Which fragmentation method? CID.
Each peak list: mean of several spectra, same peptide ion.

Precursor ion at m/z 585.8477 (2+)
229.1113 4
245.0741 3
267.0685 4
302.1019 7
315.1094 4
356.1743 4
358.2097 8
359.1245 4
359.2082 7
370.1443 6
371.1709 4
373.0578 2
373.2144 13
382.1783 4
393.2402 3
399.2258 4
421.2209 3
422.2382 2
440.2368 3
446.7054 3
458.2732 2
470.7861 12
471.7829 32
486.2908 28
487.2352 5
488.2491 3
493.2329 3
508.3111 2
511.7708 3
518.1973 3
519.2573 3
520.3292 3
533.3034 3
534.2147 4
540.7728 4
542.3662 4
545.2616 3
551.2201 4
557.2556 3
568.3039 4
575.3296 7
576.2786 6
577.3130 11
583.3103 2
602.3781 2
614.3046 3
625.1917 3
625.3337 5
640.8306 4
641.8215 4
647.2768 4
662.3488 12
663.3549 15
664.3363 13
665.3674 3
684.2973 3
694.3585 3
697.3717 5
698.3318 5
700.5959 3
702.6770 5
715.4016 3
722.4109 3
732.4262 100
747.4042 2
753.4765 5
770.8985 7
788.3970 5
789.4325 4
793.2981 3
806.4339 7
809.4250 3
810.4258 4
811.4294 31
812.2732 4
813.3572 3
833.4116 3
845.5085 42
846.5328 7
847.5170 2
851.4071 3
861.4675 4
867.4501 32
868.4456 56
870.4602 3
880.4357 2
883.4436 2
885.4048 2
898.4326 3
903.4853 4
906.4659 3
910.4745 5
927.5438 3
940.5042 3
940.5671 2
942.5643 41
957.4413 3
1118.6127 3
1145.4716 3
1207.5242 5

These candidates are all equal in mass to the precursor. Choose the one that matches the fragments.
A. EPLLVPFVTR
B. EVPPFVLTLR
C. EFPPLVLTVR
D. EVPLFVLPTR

The peptide is EVPLFVLPTR (D). The matched b and y ions number 0 for A, 4 for B, 0 for C and 7 for D.

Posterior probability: 99%
Peak labels: 732.4262 [y6+], 845.5085 [y7+], 942.5643 [y8+], 471.7829 [y8++], 486.2908 [y4+], 373.2144 [y3+], 577.3130 [parent-NH3++], 358.2097 [y6-NH3++], 229.1113 [b2+], 568.3039 [b5-H2O+], 356.1743 [y3-NH3+], 715.4016 [y6-NH3+], 421.2209 [b4-H2O+]